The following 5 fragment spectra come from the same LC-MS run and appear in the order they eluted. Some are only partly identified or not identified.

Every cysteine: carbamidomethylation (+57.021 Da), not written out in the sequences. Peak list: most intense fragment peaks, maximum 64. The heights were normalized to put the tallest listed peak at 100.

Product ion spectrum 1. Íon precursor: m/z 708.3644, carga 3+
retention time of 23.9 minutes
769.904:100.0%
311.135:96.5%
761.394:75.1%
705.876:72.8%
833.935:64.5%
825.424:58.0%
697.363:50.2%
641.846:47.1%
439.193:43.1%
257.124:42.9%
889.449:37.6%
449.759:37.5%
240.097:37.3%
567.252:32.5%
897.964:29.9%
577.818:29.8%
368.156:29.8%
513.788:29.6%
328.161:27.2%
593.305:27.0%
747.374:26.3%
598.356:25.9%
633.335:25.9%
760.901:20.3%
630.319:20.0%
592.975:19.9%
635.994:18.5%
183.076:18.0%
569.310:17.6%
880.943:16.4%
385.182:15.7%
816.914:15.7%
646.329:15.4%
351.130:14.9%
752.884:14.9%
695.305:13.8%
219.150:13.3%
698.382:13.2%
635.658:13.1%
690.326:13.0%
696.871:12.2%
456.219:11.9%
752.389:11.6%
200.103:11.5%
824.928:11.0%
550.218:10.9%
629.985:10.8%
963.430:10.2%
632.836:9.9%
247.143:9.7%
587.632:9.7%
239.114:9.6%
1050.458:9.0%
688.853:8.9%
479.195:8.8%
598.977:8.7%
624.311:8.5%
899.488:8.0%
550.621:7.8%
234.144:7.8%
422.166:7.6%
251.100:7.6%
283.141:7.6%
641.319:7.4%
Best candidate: QAQQQQQQQQGSRPPGLSK picked at isotope +1, probability 90%
Peak assignments:
b2-NH3: 183.076
b2: 200.103
y2: 234.144
int QQ: 257.124
b3-NH3: 311.135
b3: 328.161
int QQQ: 385.182
b4-NH3: 439.193
y9²⁺: 449.759
b4: 456.219
y10²⁺: 513.788
b5-NH3: 567.252
y11-NH3²⁺: 569.310
y11²⁺: 577.818
y6: 598.356
y16³⁺: 598.977
y12-H2O²⁺: 632.836
y12-NH3²⁺: 633.335
y12²⁺: 641.846
b6-NH3: 695.305
y13-H2O²⁺: 696.871
y13-NH3²⁺: 697.363
y13²⁺: 705.876
y14-H2O²⁺: 760.901
y14-NH3²⁺: 761.394
y14²⁺: 769.904
y15-H2O²⁺: 824.928
y15-NH3²⁺: 825.424
y15²⁺: 833.935
y16-NH3²⁺: 889.449
y16²⁺: 897.964

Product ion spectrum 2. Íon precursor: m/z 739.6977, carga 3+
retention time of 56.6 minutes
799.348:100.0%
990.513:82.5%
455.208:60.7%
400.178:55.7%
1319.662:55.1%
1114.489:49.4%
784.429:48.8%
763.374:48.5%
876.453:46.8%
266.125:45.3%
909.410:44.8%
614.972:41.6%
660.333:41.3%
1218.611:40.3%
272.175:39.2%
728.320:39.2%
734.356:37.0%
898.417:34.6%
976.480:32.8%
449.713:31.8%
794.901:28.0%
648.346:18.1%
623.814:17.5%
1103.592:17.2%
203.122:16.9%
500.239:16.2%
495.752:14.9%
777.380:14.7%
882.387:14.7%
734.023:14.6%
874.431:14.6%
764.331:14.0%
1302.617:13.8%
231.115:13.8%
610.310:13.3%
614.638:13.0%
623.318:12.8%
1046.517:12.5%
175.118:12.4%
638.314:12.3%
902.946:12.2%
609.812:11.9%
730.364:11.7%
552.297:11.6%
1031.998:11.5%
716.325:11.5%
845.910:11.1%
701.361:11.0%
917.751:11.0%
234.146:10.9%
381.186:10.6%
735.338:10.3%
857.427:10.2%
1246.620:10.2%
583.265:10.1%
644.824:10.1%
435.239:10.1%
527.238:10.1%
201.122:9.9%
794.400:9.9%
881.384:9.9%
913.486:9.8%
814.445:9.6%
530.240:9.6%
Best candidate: HQFNSNAVTDINLDNVCKK, probability 99%
Peak assignments:
int VT: 201.122
b2: 266.125
b7²⁺: 400.178
y3: 435.239
b8²⁺: 449.713
y8²⁺: 495.752
b9²⁺: 500.239
b4: 527.238
y9²⁺: 552.297
y10²⁺: 609.812
y10²⁺ iso1: 610.310
y5: 648.346
y11²⁺: 660.333
y12-NH3²⁺: 701.361
b6: 728.320
parent-NH3³⁺: 734.023
parent-NH3³⁺ iso1: 734.356
y6: 763.374
b7: 799.348
y7: 876.453
b8-NH3: 881.384
b8: 898.417
y16²⁺: 902.946
y17²⁺: 976.480
y8: 990.513
y18-NH3²⁺: 1031.998
y9: 1103.592
b10: 1114.489
y10: 1218.611
y11-NH3: 1302.617
y11: 1319.662

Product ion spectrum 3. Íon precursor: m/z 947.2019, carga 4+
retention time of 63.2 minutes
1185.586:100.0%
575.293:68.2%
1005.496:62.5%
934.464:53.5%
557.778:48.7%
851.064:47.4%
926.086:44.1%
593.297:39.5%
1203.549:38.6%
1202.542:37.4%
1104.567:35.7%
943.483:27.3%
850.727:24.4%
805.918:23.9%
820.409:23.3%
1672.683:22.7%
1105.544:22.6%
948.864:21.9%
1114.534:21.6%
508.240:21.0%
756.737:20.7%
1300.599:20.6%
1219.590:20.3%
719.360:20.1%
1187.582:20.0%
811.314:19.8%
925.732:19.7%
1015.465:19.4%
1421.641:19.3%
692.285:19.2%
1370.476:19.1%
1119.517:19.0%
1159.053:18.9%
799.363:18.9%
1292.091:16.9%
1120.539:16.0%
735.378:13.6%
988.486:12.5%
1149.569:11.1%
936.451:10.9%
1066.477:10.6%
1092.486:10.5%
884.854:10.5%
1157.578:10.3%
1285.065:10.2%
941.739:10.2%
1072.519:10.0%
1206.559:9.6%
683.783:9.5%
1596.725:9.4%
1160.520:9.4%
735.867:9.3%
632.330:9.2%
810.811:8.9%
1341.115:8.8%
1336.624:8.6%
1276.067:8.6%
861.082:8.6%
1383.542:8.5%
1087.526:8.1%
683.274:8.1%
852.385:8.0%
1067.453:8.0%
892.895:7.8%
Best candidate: STRPGSSDINVAPGEQGPDQEETNTLVANTSNSNGLK picked at isotope +1, probability 80% or anything else, probability 20%
Peak assignments:
b10²⁺: 508.240
b11²⁺: 557.778
b12²⁺: 593.297
y6: 632.330
y7: 719.360
y8: 820.409
y9: 934.464
y10-NH3: 988.486
y10: 1005.496
b10: 1015.465
y11-NH3: 1087.526
y11: 1104.567
b11: 1114.534
y22²⁺: 1159.053
b12: 1185.586
b25-NH3²⁺: 1276.067
y25-NH3²⁺: 1292.091
y25²⁺: 1300.599
b26²⁺: 1341.115

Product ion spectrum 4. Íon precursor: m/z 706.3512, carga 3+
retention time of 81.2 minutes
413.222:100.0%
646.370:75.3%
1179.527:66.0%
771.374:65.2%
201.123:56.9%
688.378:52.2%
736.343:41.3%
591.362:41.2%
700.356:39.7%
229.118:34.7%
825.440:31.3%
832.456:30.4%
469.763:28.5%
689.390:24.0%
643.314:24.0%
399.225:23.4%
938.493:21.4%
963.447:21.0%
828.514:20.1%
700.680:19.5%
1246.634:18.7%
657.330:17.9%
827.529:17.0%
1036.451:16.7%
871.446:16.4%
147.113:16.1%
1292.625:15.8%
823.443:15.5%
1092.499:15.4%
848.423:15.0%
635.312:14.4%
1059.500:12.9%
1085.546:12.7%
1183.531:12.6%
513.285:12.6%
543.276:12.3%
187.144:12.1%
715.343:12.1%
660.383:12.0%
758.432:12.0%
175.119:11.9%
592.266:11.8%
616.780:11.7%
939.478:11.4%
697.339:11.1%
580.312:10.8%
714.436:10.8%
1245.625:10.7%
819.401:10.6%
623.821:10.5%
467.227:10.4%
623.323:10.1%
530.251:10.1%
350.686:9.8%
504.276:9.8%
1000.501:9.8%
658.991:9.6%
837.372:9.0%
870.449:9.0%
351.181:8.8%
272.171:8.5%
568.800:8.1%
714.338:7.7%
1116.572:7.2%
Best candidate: RLAEAFHISEDSDPFNIR, probability 90%
Peak assignments:
y1: 175.119
int IS: 201.123
b7²⁺: 413.222
int HISE: 467.227
b8²⁺: 469.763
b9-H2O²⁺: 504.276
b9²⁺: 513.285
b10-H2O²⁺: 568.800
b11²⁺: 635.312
y5: 646.370
a6: 660.383
b6: 688.378
parent-H2O³⁺: 700.356
parent-NH3³⁺: 700.680
y12²⁺: 715.343
b13²⁺: 736.343
b7: 825.440
y7: 848.423
y8: 963.447
y9: 1092.499
y10: 1179.527
y11: 1292.625

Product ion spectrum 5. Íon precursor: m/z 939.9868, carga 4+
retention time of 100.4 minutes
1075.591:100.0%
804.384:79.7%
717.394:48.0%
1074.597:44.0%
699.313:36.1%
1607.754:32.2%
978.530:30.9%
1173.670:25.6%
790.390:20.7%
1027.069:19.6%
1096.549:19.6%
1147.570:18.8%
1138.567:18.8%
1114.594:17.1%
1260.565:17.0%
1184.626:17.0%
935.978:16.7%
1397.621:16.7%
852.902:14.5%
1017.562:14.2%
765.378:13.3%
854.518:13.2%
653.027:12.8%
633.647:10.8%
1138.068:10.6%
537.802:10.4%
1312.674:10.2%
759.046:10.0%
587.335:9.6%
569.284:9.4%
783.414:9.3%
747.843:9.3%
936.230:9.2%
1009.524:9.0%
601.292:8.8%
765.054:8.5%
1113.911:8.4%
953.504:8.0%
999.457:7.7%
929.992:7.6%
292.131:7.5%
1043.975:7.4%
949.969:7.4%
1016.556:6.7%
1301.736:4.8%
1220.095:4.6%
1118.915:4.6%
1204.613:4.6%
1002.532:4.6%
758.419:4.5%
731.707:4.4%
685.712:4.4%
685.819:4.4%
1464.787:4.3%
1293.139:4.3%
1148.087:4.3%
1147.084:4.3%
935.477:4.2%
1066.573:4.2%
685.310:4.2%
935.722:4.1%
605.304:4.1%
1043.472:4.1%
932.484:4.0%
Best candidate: [Gln->pyro-Glu]-QYISSHNSVFNHPLPPPPPVTYQVGYGHLSTLVK, probability 90%
Peak assignments:
int YQ: 292.131
y10²⁺: 537.802
y11²⁺: 587.335
b16³⁺: 601.292
b17³⁺: 633.647
b6: 699.313
y20³⁺: 717.394
b13²⁺: 747.843
b21³⁺: 765.054
y14²⁺: 783.414
b14²⁺: 804.384
b15²⁺: 852.902
y8: 854.518
y17²⁺: 929.992
parent-H2O⁴⁺: 935.477
parent-NH3⁴⁺: 935.722
parent-NH3⁴⁺ iso1: 935.978
parent-NH3⁴⁺ iso2: 936.230
b17²⁺: 949.969
y18²⁺: 978.530
b9: 999.457
y9: 1017.562
y19²⁺: 1027.069
y20-H2O²⁺: 1066.573
y10: 1074.597
y20²⁺: 1075.591
b20²⁺: 1096.549
b21-H2O²⁺: 1138.068
b21-NH3²⁺: 1138.567
b21²⁺: 1147.084
y11: 1173.670
b22-NH3²⁺: 1220.095
b11: 1260.565
y12: 1301.736
b12: 1397.621
y13: 1464.787
b14: 1607.754

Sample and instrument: Origin (species): Homo sapiens. Sample conditions: strain: U2OS; treatment: hydroxyurea; time: 24 h; extract: His10-SUMO-2 conjugate purification (denaturing). The peptides come from proteins digested with trypsin. Precursor fragmentation: HCD.